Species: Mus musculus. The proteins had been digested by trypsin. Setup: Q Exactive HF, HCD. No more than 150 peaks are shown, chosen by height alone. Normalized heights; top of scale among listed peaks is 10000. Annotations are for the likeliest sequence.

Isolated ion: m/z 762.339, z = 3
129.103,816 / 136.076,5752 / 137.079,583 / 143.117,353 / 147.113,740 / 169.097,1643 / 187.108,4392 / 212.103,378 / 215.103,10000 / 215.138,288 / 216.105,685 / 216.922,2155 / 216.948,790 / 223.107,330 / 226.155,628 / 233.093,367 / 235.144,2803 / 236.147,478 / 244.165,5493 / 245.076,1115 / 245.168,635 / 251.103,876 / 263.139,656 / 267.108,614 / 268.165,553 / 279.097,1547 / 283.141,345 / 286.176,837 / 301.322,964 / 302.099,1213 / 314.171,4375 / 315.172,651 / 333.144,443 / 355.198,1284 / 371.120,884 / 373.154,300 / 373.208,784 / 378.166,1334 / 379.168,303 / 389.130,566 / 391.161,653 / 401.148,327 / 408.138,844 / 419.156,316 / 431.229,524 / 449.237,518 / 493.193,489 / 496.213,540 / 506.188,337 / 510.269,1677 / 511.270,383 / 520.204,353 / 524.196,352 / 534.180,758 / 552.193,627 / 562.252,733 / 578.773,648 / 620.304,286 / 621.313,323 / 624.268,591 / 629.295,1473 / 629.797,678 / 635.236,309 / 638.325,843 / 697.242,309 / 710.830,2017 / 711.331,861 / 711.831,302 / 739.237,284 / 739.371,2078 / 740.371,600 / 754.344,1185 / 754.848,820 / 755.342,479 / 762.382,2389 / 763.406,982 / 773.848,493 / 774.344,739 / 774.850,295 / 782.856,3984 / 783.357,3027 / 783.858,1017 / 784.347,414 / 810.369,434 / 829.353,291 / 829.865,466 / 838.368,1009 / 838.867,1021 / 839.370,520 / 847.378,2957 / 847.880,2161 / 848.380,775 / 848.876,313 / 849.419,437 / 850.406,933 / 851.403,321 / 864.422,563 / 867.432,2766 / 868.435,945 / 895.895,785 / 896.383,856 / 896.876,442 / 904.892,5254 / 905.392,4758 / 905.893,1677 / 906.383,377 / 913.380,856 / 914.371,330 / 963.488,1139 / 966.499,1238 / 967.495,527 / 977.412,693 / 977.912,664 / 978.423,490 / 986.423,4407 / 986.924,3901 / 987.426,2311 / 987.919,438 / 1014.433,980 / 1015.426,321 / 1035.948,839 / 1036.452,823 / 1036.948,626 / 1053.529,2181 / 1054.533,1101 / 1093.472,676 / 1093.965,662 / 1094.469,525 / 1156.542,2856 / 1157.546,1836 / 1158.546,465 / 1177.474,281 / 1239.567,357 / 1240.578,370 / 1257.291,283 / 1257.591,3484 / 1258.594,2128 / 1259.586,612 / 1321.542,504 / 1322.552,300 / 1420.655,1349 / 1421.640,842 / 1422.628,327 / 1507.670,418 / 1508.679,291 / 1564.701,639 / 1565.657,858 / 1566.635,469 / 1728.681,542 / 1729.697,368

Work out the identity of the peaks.
147.113 = y1, 244.165 = y2, 373.208 = y3, 187.108 = y3++, 510.269 = y4, 638.325 = y5, 739.371 = y6, 867.432 = y7, 966.499 = y8, 1053.529 = y9, 1156.542 = y10, 578.773 = y10++, 1257.591 = y11, 629.295 = y11++, 1420.655 = y12, 710.830 = y12++, 754.344 = y13++, 1564.701 = y14, 782.856 = y14++, 847.378 = y15++, 904.892 = y16++, 986.423 = y17++, 1035.948 = y18++, 1093.472 = y19++, 215.103 = b2, 314.171 = b3, 129.103 = y1-H2O, 226.155 = y2-H2O, 355.198 = y3-H2O, 849.419 = y7-H2O, 850.406 = y7-NH3, 1239.567 = y11-H2O, 773.848 = y14-H2O++, 774.344 = y14-NH3++, 838.368 = y15-H2O++, 896.383 = y16-NH3++, 977.412 = y17-H2O++, 286.176 = a3, 223.107 = int. SY-CO, 233.093 = int. SY-H2O, 235.144 = int. VY-CO, 245.076 = int. DE, 251.103 = int. SY, 263.139 = int. VY, 267.108 = int. HE, 279.097 = int. YD, 302.099 = int. DEG, 378.166 = int. DVY, 389.130 = int. DEGS, 391.161 = int. TCSV, 408.138 = int. YDE, 493.193 = int. DVYD, 496.213 = int. TQHE, 136.076 = imm Y, 137.079 = imm Y M+1, 216.105 = b2 M+1, 236.147 = int. VY-CO M+1, 245.168 = y2 M+1, 315.172 = b3 M+1, 379.168 = int. DVY M+1, 511.270 = y4 M+1, 629.797 = y11++ M+1, 711.331 = y12++ M+1, 711.831 = y12++ M+2, 740.371 = y6 M+1, 754.848 = y13++ M+1, 774.850 = y14-NH3++ M+1, 783.357 = y14++ M+1, 783.858 = y14++ M+2, 838.867 = y15-H2O++ M+1, 839.370 = y15-H2O++ M+2, 847.880 = y15++ M+1, 848.380 = y15++ M+2, 848.876 = y15++ M+3, 851.403 = y7-NH3 M+1, 868.435 = y7 M+1, 905.392 = y16++ M+1, 905.893 = y16++ M+2, 967.495 = y8 M+1, 977.912 = y17-H2O++ M+1, 986.924 = y17++ M+1, 987.426 = y17++ M+2, 987.919 = y17++ M+3, 1036.452 = y18++ M+1, 1036.948 = y18++ M+2, 1054.533 = y9 M+1, 1093.965 = y19++ M+1, 1094.469 = y19++ M+2, 1157.546 = y10 M+1, 1158.546 = y10 M+2, 1240.578 = y11-H2O M+1, 1258.594 = y11 M+1, 1259.586 = y11 M+2

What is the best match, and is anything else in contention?
  VDVYDEGSYTCSVQTQHEPK (prob. 99%)

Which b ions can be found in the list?
b2 and b3.